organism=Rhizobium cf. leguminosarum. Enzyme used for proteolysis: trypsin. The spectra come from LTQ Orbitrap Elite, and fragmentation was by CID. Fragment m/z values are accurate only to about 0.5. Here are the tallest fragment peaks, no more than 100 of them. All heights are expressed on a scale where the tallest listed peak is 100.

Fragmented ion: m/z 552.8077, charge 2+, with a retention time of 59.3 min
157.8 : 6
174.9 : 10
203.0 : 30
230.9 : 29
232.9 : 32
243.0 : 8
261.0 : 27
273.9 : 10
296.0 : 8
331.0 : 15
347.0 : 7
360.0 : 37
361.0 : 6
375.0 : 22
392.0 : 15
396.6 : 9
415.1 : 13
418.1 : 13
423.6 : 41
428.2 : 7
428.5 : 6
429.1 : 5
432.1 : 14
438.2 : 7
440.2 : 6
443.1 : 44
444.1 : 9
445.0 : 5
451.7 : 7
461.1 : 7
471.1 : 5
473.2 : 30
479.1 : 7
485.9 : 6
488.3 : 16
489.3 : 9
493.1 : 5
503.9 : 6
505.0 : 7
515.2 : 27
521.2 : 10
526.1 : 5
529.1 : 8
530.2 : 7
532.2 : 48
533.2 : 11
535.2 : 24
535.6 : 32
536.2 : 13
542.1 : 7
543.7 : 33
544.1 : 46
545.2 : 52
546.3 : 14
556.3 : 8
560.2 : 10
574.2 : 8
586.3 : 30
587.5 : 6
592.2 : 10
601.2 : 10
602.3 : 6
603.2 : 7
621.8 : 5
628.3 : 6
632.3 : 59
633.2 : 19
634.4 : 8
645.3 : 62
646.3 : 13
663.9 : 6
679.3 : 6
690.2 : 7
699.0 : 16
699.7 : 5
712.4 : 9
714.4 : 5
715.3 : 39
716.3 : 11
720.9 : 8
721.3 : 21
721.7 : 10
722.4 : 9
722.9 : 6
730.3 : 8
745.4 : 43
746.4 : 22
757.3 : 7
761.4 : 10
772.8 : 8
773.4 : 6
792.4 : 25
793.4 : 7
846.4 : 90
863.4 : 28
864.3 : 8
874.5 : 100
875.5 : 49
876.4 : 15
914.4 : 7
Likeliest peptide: MVELSGLTVR 0.99
Modifications: none | Backbone bonds with an ion: 8 of 9 | Precursor neutral mass: 1103.601 Da
Fragment matches: {"874.5": "y8", "632.3": "y6", "545.2": "y5", "875.5": "y8 13C", "544.1": "prec-H2O^2", "745.4": "y7", "360.0": "b3", "473.2": "b4", "203.0": "a2", "230.9": "b2", "375.0": "y3", "746.4": "y7 13C", "633.2": "y6 13C", "488.3": "y4", "546.3": "y5 13C", "174.9": "y1", "560.2": "b5", "273.9": "y2", "712.4": "b7-H2O", "730.3": "b7", "542.1": "b5-H2O", "361.0": "b3 13C", "471.1": "y4-NH3"}